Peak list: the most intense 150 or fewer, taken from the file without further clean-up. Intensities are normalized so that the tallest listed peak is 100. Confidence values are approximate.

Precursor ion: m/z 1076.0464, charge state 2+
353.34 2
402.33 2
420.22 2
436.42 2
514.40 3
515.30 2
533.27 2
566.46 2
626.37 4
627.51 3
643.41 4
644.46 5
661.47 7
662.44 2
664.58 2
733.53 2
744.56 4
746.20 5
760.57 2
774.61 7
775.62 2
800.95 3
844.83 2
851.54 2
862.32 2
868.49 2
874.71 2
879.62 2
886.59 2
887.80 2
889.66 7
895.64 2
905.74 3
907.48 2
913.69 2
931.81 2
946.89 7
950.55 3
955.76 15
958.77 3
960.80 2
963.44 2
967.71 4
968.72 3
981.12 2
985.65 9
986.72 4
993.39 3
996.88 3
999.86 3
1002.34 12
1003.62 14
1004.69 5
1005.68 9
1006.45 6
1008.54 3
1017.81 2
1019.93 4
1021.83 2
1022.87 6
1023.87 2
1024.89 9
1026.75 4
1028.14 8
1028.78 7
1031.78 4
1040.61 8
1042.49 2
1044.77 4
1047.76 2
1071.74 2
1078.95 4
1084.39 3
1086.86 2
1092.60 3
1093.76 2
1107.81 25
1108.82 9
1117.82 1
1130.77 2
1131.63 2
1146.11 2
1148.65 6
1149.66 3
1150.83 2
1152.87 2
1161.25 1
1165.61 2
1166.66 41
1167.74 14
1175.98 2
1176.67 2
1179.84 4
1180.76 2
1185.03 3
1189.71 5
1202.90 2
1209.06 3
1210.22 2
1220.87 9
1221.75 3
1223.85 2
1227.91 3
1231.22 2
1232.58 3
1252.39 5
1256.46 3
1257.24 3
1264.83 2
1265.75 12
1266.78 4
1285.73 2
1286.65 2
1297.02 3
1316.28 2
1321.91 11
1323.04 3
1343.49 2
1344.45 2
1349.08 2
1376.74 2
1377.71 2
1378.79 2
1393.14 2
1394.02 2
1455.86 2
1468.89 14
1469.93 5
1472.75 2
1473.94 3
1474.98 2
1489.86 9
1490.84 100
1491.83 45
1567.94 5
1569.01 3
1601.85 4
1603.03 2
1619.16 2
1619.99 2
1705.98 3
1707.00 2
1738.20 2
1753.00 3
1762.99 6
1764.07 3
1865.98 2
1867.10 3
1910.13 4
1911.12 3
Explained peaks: y4 = 514.40 | y5 = 627.51 | y6 = 774.61 | y7 = 889.66 | y8 = 1003.62 | y9 = 1166.66 | y10 = 1265.75 | y12 = 1490.84 | y14 = 1705.98 | y15 = 1762.99 | y16 = 1910.13 | y16²⁺ = 955.76 | b6 = 661.47 | b8 = 886.59 | b9 = 985.65 | b15 = 1753.00 | b16 = 1865.98 | y11-NH3 = 1376.74 | y12-H2O = 1472.75 | y13-NH3 = 1601.85 | b6-H2O = 643.41 | b6-NH3 = 644.46 | b8-H2O = 868.49 | b6 iso1 = 662.44 | y6 iso1 = 775.62 | b9 iso1 = 986.72 | y8 iso1 = 1004.69 | y9 iso1 = 1167.74 | y10 iso1 = 1266.78 | y12 iso1 = 1491.83 | y13-NH3 iso1 = 1603.03 | y14 iso1 = 1707.00 | y15 iso1 = 1764.07 | b16 iso1 = 1867.10 | y16 iso1 = 1911.12
Best match: LQFGSQPQVYNDFLDIMK(+8), high
PTMs: a heavy SILAC label on K18
Molecular formula: C92[13C]6H147N21[15N]2O29S
Precursor mass error: +8.6 ppm
Bond coverage: 13 of 17
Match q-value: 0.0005
Protein's organism: Mus musculus
Measured neutral mass: 2150.078 Da
Residues the ladder does not order: L1-Q2, S5-Q6, P7-Q8, M17-K18

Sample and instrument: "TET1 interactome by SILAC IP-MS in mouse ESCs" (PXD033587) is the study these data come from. The sample is from Mus musculus. The study asks whether TET1 has catalytic activity-independent functions at bivalent genes in mouse embryonic stem cells by mapping its protein interactome. FLAG-tagged TET1 immunoprecipitates were compared with empty-vector immunoprecipitates by SILAC, in two label-swapped biological replicates. Recorded for this sample: material: embryonic stem cells; silac mix: empty vector IP (light) vs Tet1 FLAG IP (heavy). For digestion, trypsin was used. Data were collected with CID fragmentation on LTQ Orbitrap Velos. Fragment m/z values are accurate only to about 0.5.